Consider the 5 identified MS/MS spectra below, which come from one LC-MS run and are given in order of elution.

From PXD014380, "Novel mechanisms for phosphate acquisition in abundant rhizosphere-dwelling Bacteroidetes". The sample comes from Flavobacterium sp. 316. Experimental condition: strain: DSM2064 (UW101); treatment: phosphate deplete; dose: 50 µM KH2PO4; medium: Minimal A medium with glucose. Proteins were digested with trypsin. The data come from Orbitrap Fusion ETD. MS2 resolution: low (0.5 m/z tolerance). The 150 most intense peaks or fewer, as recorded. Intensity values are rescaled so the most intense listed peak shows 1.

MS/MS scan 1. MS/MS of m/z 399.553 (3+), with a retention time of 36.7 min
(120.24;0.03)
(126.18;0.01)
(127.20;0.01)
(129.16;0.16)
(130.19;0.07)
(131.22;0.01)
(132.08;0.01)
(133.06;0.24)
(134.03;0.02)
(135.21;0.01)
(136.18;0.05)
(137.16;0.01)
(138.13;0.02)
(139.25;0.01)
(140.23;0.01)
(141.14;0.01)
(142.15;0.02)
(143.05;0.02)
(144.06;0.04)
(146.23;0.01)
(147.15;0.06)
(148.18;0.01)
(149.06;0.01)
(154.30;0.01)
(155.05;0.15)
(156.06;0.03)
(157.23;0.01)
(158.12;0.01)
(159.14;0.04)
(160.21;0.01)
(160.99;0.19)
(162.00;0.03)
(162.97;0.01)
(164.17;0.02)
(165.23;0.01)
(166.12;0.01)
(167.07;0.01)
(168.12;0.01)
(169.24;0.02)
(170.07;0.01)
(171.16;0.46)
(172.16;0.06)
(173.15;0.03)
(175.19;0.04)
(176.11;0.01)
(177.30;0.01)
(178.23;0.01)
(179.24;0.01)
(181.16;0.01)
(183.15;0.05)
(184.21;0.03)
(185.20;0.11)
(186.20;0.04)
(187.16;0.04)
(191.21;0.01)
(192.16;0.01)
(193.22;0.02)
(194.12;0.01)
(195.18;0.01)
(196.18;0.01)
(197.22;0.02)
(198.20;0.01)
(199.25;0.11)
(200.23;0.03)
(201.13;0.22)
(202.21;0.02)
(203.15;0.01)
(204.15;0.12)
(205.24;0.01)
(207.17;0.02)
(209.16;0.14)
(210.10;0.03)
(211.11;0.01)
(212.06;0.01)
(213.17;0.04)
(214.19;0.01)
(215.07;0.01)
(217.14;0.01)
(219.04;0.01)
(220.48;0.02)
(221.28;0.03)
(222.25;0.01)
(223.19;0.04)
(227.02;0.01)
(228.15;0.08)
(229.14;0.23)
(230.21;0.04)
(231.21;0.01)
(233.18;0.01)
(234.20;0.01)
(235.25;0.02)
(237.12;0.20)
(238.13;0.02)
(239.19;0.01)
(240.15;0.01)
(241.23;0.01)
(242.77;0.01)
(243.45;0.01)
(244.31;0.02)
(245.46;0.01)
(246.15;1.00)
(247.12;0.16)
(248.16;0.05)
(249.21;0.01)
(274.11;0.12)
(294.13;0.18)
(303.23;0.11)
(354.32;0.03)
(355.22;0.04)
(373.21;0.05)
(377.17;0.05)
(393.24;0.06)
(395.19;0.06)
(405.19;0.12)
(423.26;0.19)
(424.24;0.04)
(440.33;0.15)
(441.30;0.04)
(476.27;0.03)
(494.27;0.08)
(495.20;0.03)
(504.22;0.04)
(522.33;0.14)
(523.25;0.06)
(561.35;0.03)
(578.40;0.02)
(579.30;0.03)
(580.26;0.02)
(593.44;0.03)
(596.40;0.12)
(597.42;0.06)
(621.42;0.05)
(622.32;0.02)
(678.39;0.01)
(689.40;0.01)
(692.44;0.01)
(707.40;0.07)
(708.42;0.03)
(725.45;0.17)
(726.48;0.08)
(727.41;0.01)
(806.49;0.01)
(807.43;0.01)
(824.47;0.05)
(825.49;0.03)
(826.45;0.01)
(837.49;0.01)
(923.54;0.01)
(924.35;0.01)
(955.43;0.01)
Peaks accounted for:
* 147.15 = y1 +K
* 204.15 = y2 +G
* 303.23 = y3 +V
* 440.33 = y4 +H
* 596.40 = y6 +GV
* 725.45 = y7 +E
* 824.47 = y8 +V
* 274.11 = b2 +C[+57.0215]I
* 373.21 = b3 +V
* 129.16 = y1-H2O
* 423.26 = y4-NH3
* 522.33 = y5-NH3
* 355.22 = b3-H2O
* 133.06 = a1
* 246.15 = a2
* 424.24 = y4-NH3+i
* 441.30 = y4+i
* 523.25 = y5-NH3+i
* 597.42 = y6+i
* 726.48 = y7+i
* 825.49 = y8+i
Ranking:
1. C[+57.0215]IVVEGVHVGK: 99%
Modified residues: carbamidomethylation on C1
Share of listed intensity explained: 40%
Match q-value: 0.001

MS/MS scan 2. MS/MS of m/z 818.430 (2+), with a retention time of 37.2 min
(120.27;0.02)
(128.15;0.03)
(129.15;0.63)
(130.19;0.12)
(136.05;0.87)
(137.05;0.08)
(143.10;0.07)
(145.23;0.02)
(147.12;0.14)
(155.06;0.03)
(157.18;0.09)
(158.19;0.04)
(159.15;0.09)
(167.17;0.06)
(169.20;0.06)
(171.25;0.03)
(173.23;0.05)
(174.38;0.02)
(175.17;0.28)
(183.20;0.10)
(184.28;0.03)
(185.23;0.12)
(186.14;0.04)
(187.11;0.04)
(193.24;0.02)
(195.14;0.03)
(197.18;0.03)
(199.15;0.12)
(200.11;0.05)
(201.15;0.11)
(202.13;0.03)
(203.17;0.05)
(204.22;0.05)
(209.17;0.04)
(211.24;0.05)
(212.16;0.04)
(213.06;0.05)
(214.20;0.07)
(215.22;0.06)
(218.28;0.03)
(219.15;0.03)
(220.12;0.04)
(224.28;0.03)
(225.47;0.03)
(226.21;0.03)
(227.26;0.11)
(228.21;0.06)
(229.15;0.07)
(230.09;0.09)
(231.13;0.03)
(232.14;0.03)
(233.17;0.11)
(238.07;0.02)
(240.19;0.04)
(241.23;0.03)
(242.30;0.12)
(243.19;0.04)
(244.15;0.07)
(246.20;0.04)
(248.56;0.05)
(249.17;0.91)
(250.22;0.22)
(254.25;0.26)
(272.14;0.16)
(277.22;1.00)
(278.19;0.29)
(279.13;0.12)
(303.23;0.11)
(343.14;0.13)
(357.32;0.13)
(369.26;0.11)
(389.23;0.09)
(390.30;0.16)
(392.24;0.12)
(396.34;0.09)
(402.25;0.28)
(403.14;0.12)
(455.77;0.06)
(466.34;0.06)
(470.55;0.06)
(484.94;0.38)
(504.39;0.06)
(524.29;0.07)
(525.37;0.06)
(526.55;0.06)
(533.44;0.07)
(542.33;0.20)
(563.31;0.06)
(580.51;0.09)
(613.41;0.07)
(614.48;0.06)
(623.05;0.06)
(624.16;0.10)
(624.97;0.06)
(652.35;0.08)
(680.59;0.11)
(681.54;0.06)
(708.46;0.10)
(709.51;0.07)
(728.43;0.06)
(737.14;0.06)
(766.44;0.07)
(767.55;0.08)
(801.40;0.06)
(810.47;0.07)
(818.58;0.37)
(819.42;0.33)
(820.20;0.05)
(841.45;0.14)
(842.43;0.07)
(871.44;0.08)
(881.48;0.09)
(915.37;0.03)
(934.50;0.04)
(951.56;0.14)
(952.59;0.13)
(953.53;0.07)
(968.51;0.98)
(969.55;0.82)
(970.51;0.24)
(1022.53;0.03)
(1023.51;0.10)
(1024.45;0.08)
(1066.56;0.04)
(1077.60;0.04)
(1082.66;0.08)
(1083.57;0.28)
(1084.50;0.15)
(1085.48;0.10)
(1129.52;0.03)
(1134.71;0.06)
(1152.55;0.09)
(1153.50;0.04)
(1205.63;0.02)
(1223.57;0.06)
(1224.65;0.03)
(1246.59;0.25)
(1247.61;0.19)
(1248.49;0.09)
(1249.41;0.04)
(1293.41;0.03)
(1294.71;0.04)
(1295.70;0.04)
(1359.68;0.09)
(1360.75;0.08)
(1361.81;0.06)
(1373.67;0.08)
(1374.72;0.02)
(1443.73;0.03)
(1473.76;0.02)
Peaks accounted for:
* 175.17 = y1 +R
* 303.23 = y2 +K
* 466.34 = y3 +Y
* 708.46 = y5 +KN
* 871.44 = y6 +Y
* 968.51 = y7 +P
* 484.94 = y7(2+)
* 1083.57 = y8 +D
* 542.33 = y8(2+)
* 1246.59 = y9 +Y
* 1359.68 = y10 +I
* 680.59 = y10(2+)
* 277.22 = b2 +YL
* 390.30 = b3 +I
* 157.18 = y1-H2O
* 563.31 = y4-NH3
* 951.56 = y7-NH3
* 1066.56 = y8-NH3
* 1152.55 = b9-H2O
* 1443.73 = b11-H2O
* 249.17 = a2
* 1084.50 = y8+i
* 1247.61 = y9+i
* 1360.75 = y10+i
Ranking:
1. YLIYDPYKNYKR: 99%
Modified residues: none
Share of listed intensity explained: 33%
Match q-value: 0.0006

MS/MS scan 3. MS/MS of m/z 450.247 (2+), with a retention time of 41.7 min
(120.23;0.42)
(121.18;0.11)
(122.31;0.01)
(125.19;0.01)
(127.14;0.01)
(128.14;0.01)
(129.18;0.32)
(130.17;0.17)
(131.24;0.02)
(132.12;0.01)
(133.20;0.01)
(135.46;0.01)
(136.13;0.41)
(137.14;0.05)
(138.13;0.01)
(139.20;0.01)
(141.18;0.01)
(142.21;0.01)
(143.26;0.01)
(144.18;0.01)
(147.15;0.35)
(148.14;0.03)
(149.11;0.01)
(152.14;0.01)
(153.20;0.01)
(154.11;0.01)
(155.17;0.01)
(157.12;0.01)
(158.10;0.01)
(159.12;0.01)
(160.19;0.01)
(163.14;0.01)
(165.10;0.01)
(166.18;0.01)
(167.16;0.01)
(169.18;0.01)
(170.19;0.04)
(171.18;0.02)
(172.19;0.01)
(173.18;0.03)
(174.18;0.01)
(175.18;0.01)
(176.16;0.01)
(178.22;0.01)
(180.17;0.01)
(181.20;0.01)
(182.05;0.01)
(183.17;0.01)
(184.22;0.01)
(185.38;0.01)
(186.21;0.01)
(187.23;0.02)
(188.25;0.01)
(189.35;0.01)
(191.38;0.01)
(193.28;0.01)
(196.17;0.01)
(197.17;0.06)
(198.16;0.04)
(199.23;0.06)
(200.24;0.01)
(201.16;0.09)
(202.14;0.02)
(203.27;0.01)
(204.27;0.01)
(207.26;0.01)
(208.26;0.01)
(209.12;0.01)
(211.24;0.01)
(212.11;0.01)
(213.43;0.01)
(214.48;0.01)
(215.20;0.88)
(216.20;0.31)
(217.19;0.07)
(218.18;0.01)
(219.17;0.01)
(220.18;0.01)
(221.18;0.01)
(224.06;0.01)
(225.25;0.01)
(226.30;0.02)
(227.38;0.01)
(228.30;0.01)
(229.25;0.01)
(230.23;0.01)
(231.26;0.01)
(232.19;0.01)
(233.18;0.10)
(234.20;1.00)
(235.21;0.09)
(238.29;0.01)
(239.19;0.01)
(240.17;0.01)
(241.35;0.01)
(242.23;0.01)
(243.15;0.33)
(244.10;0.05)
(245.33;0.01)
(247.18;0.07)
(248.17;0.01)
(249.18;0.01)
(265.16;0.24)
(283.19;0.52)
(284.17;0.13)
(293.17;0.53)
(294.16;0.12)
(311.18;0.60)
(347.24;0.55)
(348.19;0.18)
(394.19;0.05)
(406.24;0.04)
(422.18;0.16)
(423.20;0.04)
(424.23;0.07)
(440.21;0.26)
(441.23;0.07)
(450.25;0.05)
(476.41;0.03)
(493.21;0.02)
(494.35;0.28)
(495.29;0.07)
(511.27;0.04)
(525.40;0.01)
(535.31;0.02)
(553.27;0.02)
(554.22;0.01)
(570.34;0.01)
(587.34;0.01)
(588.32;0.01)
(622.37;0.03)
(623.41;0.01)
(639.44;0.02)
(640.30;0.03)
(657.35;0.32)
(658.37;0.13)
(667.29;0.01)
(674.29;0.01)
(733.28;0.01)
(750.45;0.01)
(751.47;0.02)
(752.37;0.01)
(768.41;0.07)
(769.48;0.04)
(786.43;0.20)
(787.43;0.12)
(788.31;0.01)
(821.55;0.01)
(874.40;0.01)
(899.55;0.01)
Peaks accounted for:
* 147.15 = y1 +K
* 234.20 = y2 +S
* 347.24 = y3 +L
* 494.35 = y4 +F
* 657.35 = y5 +Y
* 786.43 = y6 +E
* 243.15 = b2 +IE
* 406.24 = b3 +Y
* 553.27 = b4 +F
* 129.18 = y1-H2O
* 476.41 = y4-H2O
* 639.44 = y5-H2O
* 640.30 = y5-NH3
* 768.41 = y6-H2O
* 215.20 = a2
* 120.23 = Imm-F
* 136.13 = Imm-Y
* 495.29 = y4+i
* 554.22 = b4+i
* 658.37 = y5+i
* 787.43 = y6+i
Ranking:
1. IEYFLSK: 99%
Modified residues: none
Share of listed intensity explained: 52%
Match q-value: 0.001

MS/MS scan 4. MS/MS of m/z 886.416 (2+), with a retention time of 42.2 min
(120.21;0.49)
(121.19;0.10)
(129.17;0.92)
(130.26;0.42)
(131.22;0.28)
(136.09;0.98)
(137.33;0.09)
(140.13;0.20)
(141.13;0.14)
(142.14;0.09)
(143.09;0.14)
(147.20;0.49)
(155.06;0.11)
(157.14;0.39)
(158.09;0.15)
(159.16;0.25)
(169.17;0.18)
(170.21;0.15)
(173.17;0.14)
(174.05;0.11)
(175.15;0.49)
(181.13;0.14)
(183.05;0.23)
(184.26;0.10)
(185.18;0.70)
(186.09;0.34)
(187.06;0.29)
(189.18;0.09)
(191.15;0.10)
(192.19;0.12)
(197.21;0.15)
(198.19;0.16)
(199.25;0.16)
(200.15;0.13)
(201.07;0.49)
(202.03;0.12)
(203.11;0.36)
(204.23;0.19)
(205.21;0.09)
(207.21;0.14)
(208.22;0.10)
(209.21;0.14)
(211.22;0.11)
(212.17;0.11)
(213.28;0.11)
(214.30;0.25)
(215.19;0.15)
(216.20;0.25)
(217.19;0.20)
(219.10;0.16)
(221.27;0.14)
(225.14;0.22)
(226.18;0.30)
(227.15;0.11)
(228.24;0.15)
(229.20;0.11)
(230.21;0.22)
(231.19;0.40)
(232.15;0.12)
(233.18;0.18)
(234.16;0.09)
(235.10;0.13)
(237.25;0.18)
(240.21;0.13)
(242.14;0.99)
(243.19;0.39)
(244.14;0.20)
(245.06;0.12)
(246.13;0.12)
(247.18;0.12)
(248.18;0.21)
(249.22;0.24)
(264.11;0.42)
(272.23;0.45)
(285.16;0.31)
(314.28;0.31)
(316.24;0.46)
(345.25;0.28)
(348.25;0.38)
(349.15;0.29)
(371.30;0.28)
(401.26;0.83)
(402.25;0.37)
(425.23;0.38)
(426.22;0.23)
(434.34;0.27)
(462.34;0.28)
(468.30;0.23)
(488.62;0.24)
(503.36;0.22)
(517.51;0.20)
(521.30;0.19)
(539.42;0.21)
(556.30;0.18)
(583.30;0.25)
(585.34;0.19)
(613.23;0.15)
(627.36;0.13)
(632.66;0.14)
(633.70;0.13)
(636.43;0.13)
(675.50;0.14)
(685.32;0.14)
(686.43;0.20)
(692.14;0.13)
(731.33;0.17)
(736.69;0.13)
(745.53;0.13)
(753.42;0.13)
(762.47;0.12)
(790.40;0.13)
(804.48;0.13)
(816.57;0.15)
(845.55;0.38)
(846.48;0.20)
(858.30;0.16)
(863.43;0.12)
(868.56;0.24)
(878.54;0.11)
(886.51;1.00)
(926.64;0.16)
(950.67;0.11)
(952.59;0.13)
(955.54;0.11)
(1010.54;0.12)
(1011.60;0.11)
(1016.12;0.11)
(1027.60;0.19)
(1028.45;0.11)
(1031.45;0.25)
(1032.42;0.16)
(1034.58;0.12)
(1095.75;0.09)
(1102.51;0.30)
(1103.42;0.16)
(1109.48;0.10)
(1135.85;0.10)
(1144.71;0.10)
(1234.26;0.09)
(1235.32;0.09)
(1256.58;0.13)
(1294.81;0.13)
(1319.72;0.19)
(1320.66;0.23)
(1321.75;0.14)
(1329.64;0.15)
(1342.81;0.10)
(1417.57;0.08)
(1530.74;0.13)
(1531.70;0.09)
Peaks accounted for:
* 175.15 = y1 +R
* 401.26 = y3 +PE
* 731.33 = y6 +SQD
* 845.55 = y7 +N
* 1031.45 = y8 +W
* 1102.51 = y9 +A
* 1417.57 = y12 +AED
* 1530.74 = y13 +L
* 242.14 = b2 +IQ
* 1256.58 = b11
* 157.14 = y1-H2O
* 225.14 = b2-NH3
* 214.30 = a2
* 159.16 = Imm-W
* 846.48 = y7+i
* 1032.42 = y8+i
* 1103.42 = y9+i
* 1531.70 = y13+i
Ranking:
1. IQLAEDAWNSQDPER: 90%
Modified residues: none
Share of listed intensity explained: 17%
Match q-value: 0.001

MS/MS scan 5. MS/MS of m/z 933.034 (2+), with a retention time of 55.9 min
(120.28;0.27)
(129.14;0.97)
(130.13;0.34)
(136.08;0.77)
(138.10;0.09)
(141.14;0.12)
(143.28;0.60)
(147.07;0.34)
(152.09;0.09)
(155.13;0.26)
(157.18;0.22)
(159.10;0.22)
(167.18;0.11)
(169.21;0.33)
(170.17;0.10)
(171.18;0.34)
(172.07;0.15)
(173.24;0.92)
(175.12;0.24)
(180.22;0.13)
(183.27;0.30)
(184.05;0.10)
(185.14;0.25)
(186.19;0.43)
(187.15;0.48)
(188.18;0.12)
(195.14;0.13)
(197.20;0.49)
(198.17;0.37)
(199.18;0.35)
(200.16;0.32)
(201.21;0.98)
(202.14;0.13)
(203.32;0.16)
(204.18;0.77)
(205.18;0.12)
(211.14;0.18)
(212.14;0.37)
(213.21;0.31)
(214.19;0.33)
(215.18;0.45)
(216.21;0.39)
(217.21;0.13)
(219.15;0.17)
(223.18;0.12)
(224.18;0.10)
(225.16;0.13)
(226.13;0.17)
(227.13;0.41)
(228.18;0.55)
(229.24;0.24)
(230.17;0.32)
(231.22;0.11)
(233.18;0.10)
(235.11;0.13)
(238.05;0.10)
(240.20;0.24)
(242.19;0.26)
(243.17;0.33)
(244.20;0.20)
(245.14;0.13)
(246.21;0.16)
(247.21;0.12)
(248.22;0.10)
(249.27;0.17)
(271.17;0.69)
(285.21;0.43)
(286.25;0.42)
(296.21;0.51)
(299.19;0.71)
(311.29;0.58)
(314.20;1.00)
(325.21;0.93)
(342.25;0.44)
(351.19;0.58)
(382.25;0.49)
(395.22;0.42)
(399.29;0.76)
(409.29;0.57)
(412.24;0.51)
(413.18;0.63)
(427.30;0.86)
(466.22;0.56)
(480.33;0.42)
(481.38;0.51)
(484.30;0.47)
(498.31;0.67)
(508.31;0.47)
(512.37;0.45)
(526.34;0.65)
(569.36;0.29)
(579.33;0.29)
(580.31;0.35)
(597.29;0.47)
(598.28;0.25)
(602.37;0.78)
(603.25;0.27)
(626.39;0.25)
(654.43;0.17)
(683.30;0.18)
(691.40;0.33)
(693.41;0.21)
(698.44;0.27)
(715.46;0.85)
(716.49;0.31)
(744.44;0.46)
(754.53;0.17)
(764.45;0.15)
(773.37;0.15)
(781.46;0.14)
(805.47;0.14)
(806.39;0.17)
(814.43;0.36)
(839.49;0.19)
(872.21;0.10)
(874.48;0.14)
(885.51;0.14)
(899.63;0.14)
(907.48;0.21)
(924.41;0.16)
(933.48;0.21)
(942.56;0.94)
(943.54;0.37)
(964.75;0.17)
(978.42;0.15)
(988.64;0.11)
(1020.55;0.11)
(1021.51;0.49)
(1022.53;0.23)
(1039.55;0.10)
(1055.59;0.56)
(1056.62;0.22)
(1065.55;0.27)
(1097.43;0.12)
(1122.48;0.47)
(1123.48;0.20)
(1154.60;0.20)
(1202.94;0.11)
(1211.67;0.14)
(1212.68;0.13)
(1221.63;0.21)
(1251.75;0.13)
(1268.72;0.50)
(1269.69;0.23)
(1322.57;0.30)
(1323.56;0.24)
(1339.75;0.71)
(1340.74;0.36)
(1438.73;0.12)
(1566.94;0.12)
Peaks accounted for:
* 147.07 = y1 +K
* 204.18 = y2 +G
* 602.37 = y6
* 715.46 = y7 +L
* 885.51 = y9 +GI
* 942.56 = y10 +G
* 1055.59 = y11 +I
* 1154.60 = y12 +V
* 1211.67 = y13 +G
* 1268.72 = y14 +G
* 1339.75 = y15 +A
* 1438.73 = y16 +V
* 1566.94 = y18 +GA
* 129.14 = b2 +GA
* 299.19 = b4 +GI
* 427.30 = b6 +GA
* 526.34 = b7 +V
* 597.29 = b8 +A
* 654.43 = b9 +G
* 698.44 = y7-NH3
* 1251.75 = y14-NH3
* 409.29 = b6-H2O
* 508.31 = b7-H2O
* 579.33 = b8-H2O
* 693.41 = b10-H2O
* 569.36 = a8
* 626.39 = a9
* 186.19 = b3 or y2-H2O
* 603.25 = y6+i
* 716.49 = y7+i
* 943.54 = y10+i
* 1056.62 = y11+i
* 1212.68 = y13+i
* 1269.69 = y14+i
* 1340.74 = y15+i
Ranking:
1. GAGIGAVAGGVIGGILGNNLGK: 99%
Modified residues: none
Share of listed intensity explained: 30%
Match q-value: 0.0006